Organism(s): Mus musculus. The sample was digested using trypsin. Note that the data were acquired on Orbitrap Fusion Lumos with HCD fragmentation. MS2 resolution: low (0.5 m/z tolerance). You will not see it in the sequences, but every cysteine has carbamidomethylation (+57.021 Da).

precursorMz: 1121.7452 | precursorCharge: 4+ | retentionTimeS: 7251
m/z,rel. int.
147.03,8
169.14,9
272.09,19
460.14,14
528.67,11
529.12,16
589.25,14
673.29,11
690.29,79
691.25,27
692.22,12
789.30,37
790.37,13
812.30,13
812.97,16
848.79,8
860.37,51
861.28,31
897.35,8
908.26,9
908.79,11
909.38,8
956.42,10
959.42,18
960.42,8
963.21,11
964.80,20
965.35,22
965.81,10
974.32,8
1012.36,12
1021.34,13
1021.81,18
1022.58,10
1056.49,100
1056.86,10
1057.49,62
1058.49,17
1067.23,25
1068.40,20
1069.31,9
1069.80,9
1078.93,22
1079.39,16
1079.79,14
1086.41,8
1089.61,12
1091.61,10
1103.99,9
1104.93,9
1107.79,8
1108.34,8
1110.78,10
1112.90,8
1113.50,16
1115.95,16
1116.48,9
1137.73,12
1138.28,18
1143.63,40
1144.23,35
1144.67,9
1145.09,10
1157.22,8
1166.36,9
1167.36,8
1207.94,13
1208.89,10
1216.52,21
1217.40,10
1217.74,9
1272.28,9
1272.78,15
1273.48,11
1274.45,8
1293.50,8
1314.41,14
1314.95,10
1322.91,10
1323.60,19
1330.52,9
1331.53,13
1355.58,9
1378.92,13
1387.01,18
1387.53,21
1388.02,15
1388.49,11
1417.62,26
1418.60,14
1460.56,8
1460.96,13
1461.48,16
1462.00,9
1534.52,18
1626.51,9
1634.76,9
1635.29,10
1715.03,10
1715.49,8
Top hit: ENQEGDKEEDHAGTFQIIDEEETQFM[Oxidation]SNCPVAVTESTPR (0.99)
Chemical formula: C185H283N51O75S2
Theoretical neutral mass: 4482.9340 Da
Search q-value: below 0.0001
Neutral mass: 4482.952 Da
Residues the ladder does not order: E1-Q16, T23-Q24, S36-T37, P38-R39
Marked peaks: 272.09 (y2), 460.14 (y4), 528.67 (y10 2+), 589.25 (y5), 673.29 (y6-NH3 or b6), 690.29 (y6), 691.25 (y6 M+1), 789.30 (y7), 790.37 (y7 M+1), 848.79 (b22 3+), 860.37 (y8), 861.28 (y8 M+1), 908.26 (b16 2+), 959.42 (y9), 960.42 (y9 M+1), 964.80 (b17 2+), 1021.34 (b18 2+), 1056.49 (y10), 1078.93 (b19 2+), 1143.63 (b20 2+), 1157.22 (b10-NH3), 1207.94 (b21 2+), 1216.52 (y11), 1217.40 (y11 M+1), 1272.78 (b22 2+), 1293.50 (b11-H2O), 1330.52 (y12), 1387.53 (b24 2+), 1417.62 (y13), 1418.60 (y13 M+1), 1460.56 (b25 2+), 1534.52 (b26 2+), 1634.76 (b28 2+)